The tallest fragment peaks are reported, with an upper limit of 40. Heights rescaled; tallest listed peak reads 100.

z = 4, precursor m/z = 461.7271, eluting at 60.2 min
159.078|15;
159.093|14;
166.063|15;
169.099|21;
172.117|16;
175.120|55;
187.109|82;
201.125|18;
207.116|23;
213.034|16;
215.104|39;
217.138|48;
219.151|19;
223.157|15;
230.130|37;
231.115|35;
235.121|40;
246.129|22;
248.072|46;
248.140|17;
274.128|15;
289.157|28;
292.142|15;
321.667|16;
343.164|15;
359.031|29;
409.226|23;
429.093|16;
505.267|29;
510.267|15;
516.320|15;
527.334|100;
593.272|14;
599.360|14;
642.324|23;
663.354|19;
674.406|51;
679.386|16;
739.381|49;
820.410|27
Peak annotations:
* 159.078 = b2
* 321.667 = y6(2+)
* 505.267 = y5
* 642.324 = y6
* 739.381 = y7
Putative IDs: {"TGPHIYC(cam)IYPHGSVDK": "90%"}
Chemical formula: C83H122N22O24S
Monoisotopic mass: 1842.8723 Da
Precursor mass error: +3.8 ppm
Share of listed intensity explained: 12%
Bond coverage: 4 of 15
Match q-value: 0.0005
From protein: Proteasome subunit beta (733124, Q1HPQ9)
Species: Bombyx mori
Order not shown by the fragments: T1-G2, P3-Y9, G12-K16

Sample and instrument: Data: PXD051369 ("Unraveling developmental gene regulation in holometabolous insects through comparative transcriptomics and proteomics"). The sample originates from Bombyx mori. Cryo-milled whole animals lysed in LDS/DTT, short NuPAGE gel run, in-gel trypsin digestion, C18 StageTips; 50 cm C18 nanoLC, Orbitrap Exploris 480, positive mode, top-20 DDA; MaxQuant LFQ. Recorded for this sample: material: whole animal; time: egg, freshly laid (white); stage: egg. The proteins had been digested by trypsin. Instrument: Orbitrap Exploris 480 (fragmentation by HCD).